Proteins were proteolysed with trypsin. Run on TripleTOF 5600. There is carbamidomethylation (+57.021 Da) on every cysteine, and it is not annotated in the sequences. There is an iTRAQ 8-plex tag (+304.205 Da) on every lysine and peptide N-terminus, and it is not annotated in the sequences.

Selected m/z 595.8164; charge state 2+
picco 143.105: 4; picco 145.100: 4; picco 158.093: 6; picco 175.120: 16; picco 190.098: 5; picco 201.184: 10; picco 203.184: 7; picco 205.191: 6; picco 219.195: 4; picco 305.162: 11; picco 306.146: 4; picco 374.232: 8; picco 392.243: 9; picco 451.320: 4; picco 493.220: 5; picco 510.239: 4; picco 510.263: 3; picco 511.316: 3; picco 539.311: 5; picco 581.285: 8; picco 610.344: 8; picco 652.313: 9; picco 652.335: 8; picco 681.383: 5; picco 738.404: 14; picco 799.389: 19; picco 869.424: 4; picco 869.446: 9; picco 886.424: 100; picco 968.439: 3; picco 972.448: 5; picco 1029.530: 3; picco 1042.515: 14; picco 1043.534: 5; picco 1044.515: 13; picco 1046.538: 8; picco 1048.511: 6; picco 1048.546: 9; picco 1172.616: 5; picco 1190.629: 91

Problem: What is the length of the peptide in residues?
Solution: It has 8 residues.

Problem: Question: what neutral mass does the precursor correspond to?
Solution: The calculation (m/z − 1.00728) × 2 returns 1189.618 Da.

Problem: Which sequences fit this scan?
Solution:
1) SFAAGMFR (99%)

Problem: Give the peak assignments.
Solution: y1 (175.120), y5 (581.285), y6 (652.313), y7 (799.389), b1 (392.243), b2 (539.311), b3 (610.344), b4 (681.383), b5 (738.404), b6 (869.446), y1-NH3 (158.093), y2-NH3 (305.162), y4-NH3 (493.220), a2 (511.316), p (1190.629)

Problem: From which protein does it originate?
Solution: Very long-chain specific acyl-CoA dehydrogenase, mitochondrial (ACADVL, A0ABI7XNW4), residues 72 to 79.

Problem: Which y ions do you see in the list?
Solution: y1, y5, y6 and y7.

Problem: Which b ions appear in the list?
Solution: b1, b2, b3, b4, b5 and b6.